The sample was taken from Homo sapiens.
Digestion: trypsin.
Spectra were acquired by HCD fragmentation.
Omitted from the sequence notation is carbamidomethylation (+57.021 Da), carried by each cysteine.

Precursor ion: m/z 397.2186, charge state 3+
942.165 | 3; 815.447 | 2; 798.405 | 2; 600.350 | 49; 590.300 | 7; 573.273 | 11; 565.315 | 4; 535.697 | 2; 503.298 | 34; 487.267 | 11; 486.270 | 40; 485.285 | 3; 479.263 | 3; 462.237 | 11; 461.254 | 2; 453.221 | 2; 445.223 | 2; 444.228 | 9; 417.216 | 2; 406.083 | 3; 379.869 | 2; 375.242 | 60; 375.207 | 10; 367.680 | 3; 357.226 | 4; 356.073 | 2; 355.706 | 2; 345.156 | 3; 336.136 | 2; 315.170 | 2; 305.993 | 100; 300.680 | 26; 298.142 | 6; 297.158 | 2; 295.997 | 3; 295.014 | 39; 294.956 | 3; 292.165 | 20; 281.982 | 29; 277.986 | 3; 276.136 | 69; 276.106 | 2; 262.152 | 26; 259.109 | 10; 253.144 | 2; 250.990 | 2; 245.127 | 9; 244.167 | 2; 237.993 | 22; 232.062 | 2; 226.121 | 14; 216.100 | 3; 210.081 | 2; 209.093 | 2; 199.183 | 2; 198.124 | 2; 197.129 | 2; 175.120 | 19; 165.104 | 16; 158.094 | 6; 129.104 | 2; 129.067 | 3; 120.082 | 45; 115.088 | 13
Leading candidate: FQVSQPQISR
Conf.: 99%
Alternatives: n/a
Modified residues: none; Formula: C52H84N16O16; Bonds covered: 8 of 9; Protein: Tigger transposable element-derived protein 3 (TIGD3, Q6B0B8); Position in protein: 38-47; Protein's organism: Homo sapiens; Residues whose order the peaks leave open: F1-Q2
Peak annotations: 175.120 y1 +R, 262.152 y2 +S, 375.242 y3 +I, 503.298 y4 +Q, 600.350 y5 +P, 300.680 y5^2+, 815.447 y7 +SQ, 276.136 b2 +FQ, 375.207 b3 +V, 462.237 b4 +S, 590.300 b5 +Q, 158.094 y1-NH3, 245.127 y2-NH3, 357.226 y3-H2O, 485.285 y4-H2O, 486.270 y4-NH3, 292.165 y5-NH3^2+, 355.706 y6-H2O^2+, 798.405 y7-NH3, 259.109 b2-NH3, 444.228 b4-H2O, 573.273 b5-NH3, 198.124 internal-QP-CO, 216.100 internal-SQ, 226.121 internal-QP, 297.158 internal-QVS-H2O, 315.170 internal-QVS, 120.082 immonium F